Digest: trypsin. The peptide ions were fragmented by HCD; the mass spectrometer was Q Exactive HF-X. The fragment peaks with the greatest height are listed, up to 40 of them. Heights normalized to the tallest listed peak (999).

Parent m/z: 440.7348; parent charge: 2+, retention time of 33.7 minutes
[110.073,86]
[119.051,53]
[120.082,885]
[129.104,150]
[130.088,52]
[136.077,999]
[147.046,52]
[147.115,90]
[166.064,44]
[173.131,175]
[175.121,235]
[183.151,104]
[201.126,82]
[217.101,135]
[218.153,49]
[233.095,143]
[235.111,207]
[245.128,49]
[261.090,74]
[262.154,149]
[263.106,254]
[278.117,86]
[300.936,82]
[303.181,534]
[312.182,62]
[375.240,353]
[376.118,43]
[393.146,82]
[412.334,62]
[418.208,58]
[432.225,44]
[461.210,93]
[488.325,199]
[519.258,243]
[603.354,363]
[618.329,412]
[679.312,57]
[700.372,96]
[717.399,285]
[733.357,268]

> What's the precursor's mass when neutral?
With 1.00728 as the proton mass, (m/z − 1.00728) × 2 = 879.455 Da.

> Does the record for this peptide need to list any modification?
No, none to report.

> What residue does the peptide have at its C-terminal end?
R = arginine.

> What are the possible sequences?
- YNDIISR: very strong

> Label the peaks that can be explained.
136.077 -> Imm-Y, 173.131 -> IS-CO internal, 175.121 -> y1, 201.126 -> IS internal, 245.128 -> y2-NH3, 261.090 -> b2-NH3, 262.154 -> y2, 278.117 -> b2, 375.240 -> y3, 376.118 -> b3-NH3, 393.146 -> b3, 432.225 -> precursor-NH3(2+), 488.325 -> y4, 603.354 -> y5, 700.372 -> y6-NH3, 717.399 -> y6
Likely interfering peptide: FDVTDQR (2+, m/z 440.72): 263.106 -> b2, 303.181 -> y2, 418.208 -> y3, 519.258 -> y4, 618.329 -> y5, 733.357 -> y6